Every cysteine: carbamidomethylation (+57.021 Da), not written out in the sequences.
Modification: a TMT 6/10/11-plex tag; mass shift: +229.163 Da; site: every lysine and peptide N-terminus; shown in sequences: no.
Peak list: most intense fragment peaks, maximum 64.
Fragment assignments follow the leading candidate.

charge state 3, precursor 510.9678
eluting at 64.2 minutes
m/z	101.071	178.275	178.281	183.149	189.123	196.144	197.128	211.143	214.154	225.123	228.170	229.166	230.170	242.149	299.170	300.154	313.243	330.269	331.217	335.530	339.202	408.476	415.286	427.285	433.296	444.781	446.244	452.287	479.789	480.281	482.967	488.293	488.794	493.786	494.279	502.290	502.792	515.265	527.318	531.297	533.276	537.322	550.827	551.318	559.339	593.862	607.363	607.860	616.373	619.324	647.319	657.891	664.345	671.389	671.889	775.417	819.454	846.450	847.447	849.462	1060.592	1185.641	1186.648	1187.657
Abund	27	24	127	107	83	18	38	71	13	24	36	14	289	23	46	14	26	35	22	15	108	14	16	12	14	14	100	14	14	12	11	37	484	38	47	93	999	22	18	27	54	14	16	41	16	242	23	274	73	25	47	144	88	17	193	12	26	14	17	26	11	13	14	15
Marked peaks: y2+ +LG = 189.123, y5+ +PLQ = 527.318, b1+ +T = 331.217, b2+ +D = 446.244, b3+ +S = 533.276, b4+ +N = 647.319, b5++ +K = 502.792, b6++ +P = 551.318, b7++ +L = 607.860, b8++ +Q = 671.889, y3-H2O+ = 299.170, y3-NH3+ = 300.154, b3-H2O+ = 515.265, b5-H2O++ = 493.786, b5-NH3++ = 494.279, a4+ = 619.324, internal PL-CO = 183.149, internal PL = 211.143, internal LQ-CO = 214.154, internal LQ = 242.149, internal PLQ = 339.202, internal PLQL = 452.287, internal SNK = 559.339, imm Q = 101.071, intact tag = 230.170
Matches:
- TDSNKPLQLG, probability 99%
Mods: only the fixed ones; Chemical formula: C61[13C]8H117N15[15N]2O21; Mass error: -0.2 ppm; Explained intensity: 59%; Precursor neutral mass: 1529.882 Da; Termini: one end was not made by the enzyme; Order not shown by the fragments: L9-G10

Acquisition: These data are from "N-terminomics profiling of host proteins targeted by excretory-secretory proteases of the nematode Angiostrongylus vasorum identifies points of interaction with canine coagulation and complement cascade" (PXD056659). Species in the dataset: Canis lupus familiaris and Angiostrongylus vasorum. Sample details: material: serum; health: healthy; tmt channels: Angiostrongylus vasorum ESP-treated and PBS control, 5 dogs each; extract: post-polymer N-terminal peptides (TAILS). Protease for the digest: trypsin. Instrument: Orbitrap Fusion Lumos (fragmentation by HCD).